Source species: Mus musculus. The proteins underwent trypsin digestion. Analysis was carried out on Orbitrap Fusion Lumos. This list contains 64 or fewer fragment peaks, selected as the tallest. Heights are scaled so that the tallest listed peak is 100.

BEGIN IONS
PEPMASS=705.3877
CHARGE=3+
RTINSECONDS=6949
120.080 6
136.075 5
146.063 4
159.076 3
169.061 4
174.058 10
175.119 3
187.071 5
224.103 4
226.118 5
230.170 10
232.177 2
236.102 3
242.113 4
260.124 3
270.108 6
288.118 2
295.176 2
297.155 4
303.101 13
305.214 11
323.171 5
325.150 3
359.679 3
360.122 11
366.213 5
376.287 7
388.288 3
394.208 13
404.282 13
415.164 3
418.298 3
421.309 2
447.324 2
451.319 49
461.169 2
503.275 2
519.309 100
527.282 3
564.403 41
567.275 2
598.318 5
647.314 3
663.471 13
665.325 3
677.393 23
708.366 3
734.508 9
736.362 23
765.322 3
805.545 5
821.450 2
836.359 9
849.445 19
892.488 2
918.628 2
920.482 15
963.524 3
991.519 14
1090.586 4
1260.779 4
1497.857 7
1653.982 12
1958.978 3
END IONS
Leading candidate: [Acetyl]-MEGTPPGAAPSSALAAVLK[TMTpro], 99%
Mods: acetylation on the N-terminus and a TMTpro tag on K19 | Matched intensity: 42% | Backbone bonds with an ion: 11 of 18 | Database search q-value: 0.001 | Protein match: Deoxyhypusine synthase (Dhps, Q3TXU5) | Neutral mass: 2113.141 Da | Order taken from the database: P5-A9, P10-A13
Marked peaks:
- 451.319: y1
- 564.403: y2
- 394.208: int. PPGAA
- 663.471: y3
- 303.101: b2
- 1653.982: y15
- 360.122: b3
- 305.214: tag ion
- 174.058: b1
- 734.508: y4
- 836.359: b9-H2O
- 270.108: int. EGT-H2O
- 805.545: y5
- 323.171: int. PPGA
- 226.118: int. PGA
- 146.063: a1
- 1260.779: y10
- 297.155: int. PGAA
- 765.322: b8-H2O
- 527.282: int. PSSALA
- 288.118: int. EGT
- 461.169: b4
- 918.628: y6